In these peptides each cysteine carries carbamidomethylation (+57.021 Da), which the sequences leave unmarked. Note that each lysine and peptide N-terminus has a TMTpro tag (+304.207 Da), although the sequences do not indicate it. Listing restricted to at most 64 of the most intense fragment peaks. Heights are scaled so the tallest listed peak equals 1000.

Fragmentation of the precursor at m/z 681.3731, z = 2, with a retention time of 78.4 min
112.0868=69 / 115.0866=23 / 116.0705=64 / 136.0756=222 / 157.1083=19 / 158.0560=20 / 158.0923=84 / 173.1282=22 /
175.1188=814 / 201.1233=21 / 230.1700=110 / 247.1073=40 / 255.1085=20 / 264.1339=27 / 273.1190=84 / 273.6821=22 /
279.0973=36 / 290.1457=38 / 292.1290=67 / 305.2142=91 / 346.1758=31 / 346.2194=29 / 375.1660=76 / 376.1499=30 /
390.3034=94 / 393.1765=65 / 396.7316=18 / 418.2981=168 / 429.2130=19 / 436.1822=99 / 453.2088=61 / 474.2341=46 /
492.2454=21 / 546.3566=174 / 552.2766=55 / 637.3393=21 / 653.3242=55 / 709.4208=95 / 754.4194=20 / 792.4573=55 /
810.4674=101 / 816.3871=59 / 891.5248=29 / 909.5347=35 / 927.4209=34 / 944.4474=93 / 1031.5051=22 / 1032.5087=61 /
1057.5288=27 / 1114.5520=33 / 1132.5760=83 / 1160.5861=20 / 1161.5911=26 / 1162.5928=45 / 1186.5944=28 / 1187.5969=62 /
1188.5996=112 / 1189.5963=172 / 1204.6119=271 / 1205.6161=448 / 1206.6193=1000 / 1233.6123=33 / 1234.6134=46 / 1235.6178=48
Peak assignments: 112.0868 imm. R-NH3; 136.0756 imm. Y; 157.1083 y1-H2O+; 158.0923 y1-NH3+; 173.1282 internal-TV-CO; 175.1188 y1+; 201.1233 internal-TV; 264.1339 internal-QY-CO; 273.1190 y2-NH3+; 279.0973 internal-YD; 290.1457 y2+; 292.1290 internal-QY; 305.2142 tag ion; 375.1660 internal-QYT-H2O; 390.3034 a1+; 393.1765 internal-QYT; 418.2981 b1+; 436.1822 y3-NH3+; 453.2088 y3+; 492.2454 internal-QYTV; 546.3566 b2+; 552.2766 y4+; 653.3242 y5+; 709.4208 b3+; 792.4573 b4-H2O+; 810.4674 b4+; 816.3871 y6+; 891.5248 b5-H2O+; 909.5347 b5+; 927.4209 y7-NH3+; 944.4474 y7+
Top candidate: IQYTVYDR (prob. 99%)
Formula: C56[13C]7H97N13[15N]2O18 | Intensity explained: 49% | Bond coverage: 7 of 7 | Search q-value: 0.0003 | Order not fixed by the main ion series: none

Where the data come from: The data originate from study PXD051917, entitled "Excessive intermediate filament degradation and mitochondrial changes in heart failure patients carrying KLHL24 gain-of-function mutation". The biological material was derived from Homo sapiens. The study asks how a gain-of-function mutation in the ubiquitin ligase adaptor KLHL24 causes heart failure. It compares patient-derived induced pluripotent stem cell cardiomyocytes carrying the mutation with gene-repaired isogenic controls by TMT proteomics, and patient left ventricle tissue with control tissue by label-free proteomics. Protein cleavage by trypsin. Instrument used: Orbitrap Exploris 480. Fragmentation used: HCD.